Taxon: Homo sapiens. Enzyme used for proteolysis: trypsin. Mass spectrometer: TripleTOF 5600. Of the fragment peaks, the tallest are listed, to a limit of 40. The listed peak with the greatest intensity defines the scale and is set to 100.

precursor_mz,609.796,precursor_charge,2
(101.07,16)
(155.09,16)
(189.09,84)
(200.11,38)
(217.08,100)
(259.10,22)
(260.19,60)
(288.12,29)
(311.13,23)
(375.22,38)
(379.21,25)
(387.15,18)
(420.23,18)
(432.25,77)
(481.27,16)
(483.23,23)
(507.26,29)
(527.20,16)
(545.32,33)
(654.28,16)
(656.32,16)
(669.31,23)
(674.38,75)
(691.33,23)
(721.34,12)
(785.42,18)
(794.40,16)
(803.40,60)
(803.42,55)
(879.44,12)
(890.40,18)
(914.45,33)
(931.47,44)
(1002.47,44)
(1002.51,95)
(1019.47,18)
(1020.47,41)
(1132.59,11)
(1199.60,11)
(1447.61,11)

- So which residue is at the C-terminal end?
  Lysine, written K.

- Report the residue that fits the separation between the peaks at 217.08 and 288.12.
  The separation is 71.04, consistent with alanine (A) at residue mass 71.04.

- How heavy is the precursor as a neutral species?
  The m/z less the proton mass (1.00728), all multiplied by 2, is 1217.577 Da.

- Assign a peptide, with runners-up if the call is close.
  SEAQEEIGDLK
Estimated confidence: confident
Next best: none

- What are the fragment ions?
  260.19 = y2, 375.22 = y3, 432.25 = y4, 545.32 = y5, 674.38 = y6, 803.42 = y7, 931.47 = y8, 1002.51 = y9, 217.08 = b2, 288.12 = b3, 785.42 = y7-H2O, 914.45 = y8-NH3, 527.20 = b5-H2O, 189.09 = a2, 387.15 = int(QEE)

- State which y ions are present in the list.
  y2, y3, y4, y5, y6, y7, y8 and y9.